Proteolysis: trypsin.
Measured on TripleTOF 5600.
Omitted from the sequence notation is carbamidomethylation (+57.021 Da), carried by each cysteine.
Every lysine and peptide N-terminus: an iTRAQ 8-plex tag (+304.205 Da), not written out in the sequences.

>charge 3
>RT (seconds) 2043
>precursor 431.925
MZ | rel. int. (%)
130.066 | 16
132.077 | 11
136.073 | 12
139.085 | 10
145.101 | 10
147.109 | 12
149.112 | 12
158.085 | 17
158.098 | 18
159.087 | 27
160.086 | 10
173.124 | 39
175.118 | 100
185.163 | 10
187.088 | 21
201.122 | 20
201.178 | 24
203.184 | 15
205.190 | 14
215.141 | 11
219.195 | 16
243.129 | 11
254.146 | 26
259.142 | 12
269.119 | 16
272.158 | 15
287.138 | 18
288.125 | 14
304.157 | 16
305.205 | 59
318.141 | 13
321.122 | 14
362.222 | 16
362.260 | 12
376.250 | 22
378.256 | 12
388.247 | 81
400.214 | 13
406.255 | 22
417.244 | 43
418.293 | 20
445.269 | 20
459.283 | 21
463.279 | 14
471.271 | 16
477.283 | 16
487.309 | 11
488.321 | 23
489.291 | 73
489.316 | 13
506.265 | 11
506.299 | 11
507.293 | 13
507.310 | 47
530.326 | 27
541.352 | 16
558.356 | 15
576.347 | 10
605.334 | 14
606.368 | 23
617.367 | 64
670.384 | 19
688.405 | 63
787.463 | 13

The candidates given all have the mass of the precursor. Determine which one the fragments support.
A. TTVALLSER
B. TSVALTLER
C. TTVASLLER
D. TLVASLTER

C

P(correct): 0.99
Ion assignments: 175.118: y1, 304.157: y2, 417.244: y3, 530.326: y4, 617.367: y5, 688.405: y6, 787.463: y7, 406.255: b1, 507.310: b2, 606.368: b3, 287.138: y2-NH3, 400.214: y3-NH3, 670.384: y6-H2O, 489.291: b2-H2O, 378.256: a1, 254.146: internal-TVA-H2O, 272.158: internal-TVA